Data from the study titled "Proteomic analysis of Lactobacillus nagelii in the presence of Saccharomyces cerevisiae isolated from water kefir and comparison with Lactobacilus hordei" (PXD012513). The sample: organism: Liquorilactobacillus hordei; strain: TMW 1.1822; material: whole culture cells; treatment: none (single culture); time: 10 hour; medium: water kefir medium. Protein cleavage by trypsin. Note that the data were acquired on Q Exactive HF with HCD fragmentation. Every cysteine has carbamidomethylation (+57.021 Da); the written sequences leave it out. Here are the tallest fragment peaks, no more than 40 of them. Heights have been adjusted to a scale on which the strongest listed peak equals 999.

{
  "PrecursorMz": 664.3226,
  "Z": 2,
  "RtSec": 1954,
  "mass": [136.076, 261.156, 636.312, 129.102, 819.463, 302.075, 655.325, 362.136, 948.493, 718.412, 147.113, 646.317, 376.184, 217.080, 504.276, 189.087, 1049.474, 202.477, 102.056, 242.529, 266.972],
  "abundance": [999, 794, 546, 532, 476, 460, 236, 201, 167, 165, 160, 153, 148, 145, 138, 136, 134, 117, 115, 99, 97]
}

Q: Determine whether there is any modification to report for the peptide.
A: No, there is none to report.

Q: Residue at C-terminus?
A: Lysine, written K.

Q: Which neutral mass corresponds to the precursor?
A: It comes to 1326.631 Da, via (m/z − 1.00728) × 2.

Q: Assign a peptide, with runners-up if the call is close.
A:
* ESYETTLKDNK (firm)

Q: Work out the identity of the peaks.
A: {"102.056": "a1", "129.102": "y1-18", "136.076": "Imm-Y", "147.113": "y1", "189.087": "a2", "217.080": "b2", "261.156": "y2", "362.136": "b3-18", "376.184": "y3", "504.276": "y4", "655.325": "prec-18^2", "718.412": "y6", "819.463": "y7", "948.493": "y8", "1049.474": "b9-18"}

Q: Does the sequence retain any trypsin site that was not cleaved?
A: After K8; 1 in total.